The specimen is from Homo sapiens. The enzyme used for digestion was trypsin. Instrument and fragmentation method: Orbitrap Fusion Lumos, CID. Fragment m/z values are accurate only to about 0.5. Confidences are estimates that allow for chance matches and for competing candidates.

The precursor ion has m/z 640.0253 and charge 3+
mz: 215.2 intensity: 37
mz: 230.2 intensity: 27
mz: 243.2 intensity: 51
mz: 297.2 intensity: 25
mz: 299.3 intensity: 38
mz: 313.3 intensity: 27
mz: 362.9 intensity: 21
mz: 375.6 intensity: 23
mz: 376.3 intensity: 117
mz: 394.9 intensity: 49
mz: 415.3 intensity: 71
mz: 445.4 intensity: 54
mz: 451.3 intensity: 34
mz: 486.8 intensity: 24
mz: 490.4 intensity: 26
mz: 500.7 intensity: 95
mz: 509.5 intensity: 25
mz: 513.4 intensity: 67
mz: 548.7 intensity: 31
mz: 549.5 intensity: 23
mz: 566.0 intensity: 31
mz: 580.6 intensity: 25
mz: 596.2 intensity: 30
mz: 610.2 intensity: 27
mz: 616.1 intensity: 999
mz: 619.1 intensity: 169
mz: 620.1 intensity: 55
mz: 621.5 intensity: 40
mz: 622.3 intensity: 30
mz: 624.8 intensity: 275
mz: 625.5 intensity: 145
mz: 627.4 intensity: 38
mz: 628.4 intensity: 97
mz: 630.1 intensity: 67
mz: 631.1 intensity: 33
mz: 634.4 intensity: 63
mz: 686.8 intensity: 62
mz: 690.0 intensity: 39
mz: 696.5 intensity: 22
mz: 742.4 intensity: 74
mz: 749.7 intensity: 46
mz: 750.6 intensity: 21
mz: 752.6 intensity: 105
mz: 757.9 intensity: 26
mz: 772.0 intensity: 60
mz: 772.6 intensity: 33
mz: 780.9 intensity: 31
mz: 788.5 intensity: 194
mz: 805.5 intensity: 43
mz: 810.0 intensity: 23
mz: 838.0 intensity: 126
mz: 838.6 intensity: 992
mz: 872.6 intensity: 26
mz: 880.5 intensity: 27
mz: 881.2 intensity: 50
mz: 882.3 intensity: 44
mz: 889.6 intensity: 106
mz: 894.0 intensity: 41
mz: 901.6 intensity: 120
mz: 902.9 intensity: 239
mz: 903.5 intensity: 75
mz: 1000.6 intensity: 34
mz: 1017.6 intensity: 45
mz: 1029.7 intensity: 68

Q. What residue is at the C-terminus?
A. It is lysine (K).

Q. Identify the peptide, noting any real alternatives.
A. [TMT6plex]-GQPIYIQFS[Formyl]NHK[TMT6plex] 0.90

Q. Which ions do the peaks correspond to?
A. 376.3 is y1, 513.4 is y2, 627.4 is y3, 742.4 is y4, 889.6 is y5, 1017.6 is y6, 509.5 is y6 2+, 566.0 is y7 2+, 752.6 is y10 2+, 415.3 is b2, 625.5 is b4, 788.5 is b5, 901.6 is b6, 451.3 is b6 2+, 1029.7 is b7, 772.0 is b11 2+

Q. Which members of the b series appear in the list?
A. b2, b4, b5, b6, b7 and b11.